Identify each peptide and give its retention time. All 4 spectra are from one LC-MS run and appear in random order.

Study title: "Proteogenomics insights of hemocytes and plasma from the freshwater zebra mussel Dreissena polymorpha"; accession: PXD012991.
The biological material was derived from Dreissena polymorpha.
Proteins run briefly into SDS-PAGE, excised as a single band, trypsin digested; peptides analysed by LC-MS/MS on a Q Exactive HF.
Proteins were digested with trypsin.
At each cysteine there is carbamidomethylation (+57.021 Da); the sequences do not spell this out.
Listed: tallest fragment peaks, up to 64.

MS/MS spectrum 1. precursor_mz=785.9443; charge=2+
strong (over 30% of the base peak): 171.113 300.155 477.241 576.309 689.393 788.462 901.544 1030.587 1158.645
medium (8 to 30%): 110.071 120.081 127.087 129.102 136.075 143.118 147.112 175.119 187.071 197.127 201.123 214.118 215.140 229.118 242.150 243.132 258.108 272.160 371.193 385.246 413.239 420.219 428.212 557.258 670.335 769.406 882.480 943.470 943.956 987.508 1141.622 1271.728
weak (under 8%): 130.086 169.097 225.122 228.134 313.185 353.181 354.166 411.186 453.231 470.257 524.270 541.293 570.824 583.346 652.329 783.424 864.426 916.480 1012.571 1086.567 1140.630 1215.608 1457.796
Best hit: IGEIQEIVLVGGSTR
Estimated confidence: 0.99
Could also be: none found
Peak annotations:
a2	143.118
b2	171.113
y1	175.119
GE internal	187.071
VGG internal	214.118
EI-CO internal	215.140
EI-H2O internal	225.122
IQ internal	242.150
EI internal	243.132
QE internal	258.108
a3	272.160
b3	300.155
EIQ-H2O internal	353.181
EIQ internal	371.193
a4	385.246
b4	413.239
y4	420.219
GEIQ internal	428.212
QEIV internal	470.257
y5	477.241
b5-NH3	524.270
b5	541.293
y11-H2O^2	570.824
y6	576.309
b6-H2O	652.329
b6	670.335
y7	689.393
b7	783.424
y8	788.462
y9	901.544
y10-H2O	1012.571
y10	1030.587
y11-H2O	1140.630
y11-NH3	1141.622
y11	1158.645
y12	1271.728
y14	1457.796
Retention time: 72.8 min

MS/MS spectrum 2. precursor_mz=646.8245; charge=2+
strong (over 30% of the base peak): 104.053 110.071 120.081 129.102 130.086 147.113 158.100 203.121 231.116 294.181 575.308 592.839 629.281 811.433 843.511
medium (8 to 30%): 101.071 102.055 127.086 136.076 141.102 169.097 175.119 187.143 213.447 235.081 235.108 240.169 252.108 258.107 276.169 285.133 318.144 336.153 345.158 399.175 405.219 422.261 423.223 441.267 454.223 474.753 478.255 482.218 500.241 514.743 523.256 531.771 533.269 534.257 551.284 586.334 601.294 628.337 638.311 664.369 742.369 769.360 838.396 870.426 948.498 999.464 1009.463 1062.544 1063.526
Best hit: MVNHFIQEFK
Estimated confidence: 0.99
Could also be: none found
Peak annotations:
Imm-Q	101.071
Imm-E	102.055
Imm-M	104.053
Imm-H	110.071
Imm-F	120.081
y1-H2O	129.102
y1-NH3	130.086
y1	147.113
a2	203.121
b2	231.116
NH internal	252.108
QE internal	258.107
y2-H2O	276.169
HF internal	285.133
y2	294.181
b3	345.158
NHF internal	399.175
y3-H2O	405.219
y3	423.223
a4	454.223
y7^2	474.753
b4	482.218
b8^2	500.241
y8-NH3^2	523.256
y8^2	531.771
y4-H2O	533.269
y4-NH3	534.257
y4	551.284
a5	601.294
b5	629.281
prec-NH3^2	638.311
y5	664.369
b6	742.369
y6	811.433
b7	870.426
y7	948.498
b8	999.464
y8	1062.544
Retention time: 46.5 min

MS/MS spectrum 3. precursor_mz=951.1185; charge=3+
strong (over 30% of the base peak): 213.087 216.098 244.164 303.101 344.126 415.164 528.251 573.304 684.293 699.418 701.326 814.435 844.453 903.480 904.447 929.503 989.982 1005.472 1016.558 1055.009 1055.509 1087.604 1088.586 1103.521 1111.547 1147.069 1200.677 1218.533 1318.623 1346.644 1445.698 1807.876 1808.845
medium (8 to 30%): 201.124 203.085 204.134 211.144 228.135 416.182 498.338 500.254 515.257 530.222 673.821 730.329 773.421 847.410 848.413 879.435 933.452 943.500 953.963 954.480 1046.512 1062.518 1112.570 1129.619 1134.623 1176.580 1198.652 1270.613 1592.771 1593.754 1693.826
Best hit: SQPDMAIMAVNTFVKDCEDSNPLIR
Estimated confidence: 0.99
Could also be: none found
Peak annotations:
b2	216.098
PDM internal	344.126
PDMA internal	415.164
y4	498.338
PDMAI internal	528.251
y11^2	673.821
y6	699.418
y7	814.435
y14^2	847.410
y15^2	904.447
y8	943.500
y16^2	953.963
y18-NH3^2	1046.512
y18^2	1055.009
y18^2 iso1	1055.509
y9	1103.521
y19^2	1111.547
y20^2	1147.069
y10	1218.533
y23^2	1318.623
y11	1346.644
y12	1445.698
y13	1592.771
y14	1693.826
y15	1807.876
Retention time: 81.9 min

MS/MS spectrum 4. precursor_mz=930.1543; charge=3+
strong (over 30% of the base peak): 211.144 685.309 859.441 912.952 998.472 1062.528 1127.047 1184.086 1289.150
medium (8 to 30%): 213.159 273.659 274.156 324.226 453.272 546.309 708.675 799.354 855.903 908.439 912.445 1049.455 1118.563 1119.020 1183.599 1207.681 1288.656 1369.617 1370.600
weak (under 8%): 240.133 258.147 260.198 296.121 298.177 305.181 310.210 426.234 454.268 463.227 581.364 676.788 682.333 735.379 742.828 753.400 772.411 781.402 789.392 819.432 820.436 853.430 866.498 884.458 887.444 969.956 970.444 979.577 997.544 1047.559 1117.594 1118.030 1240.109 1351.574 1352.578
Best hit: LVPLLEKGDIIIDGGNSEYTDTNRR
Estimated confidence: 0.99
Could also be: none found
Peak annotations:
PL internal	211.144
b2	213.159
y4^2	273.659
b3	310.210
PLL internal	324.226
PLLE internal	453.272
y7^2	463.227
y4	546.309
PLLEK internal	581.364
y12-NH3^2	676.788
y12^2	685.309
y13^2	742.828
y14^2	799.354
y15^2	855.903
y23^3	859.441
y7-NH3	908.439
y16^2	912.445
y16^2 iso1	912.952
y17^2	969.956
y18^2	998.472
y19^2	1062.528
y20-H2O^2	1118.030
y20^2	1127.047
y21^2	1183.599
y22^2	1240.109
y23^2	1288.656
y23^2 iso1	1289.150
y12-H2O	1351.574
y12-NH3	1352.578
y12	1369.617
Retention time: 65.4 min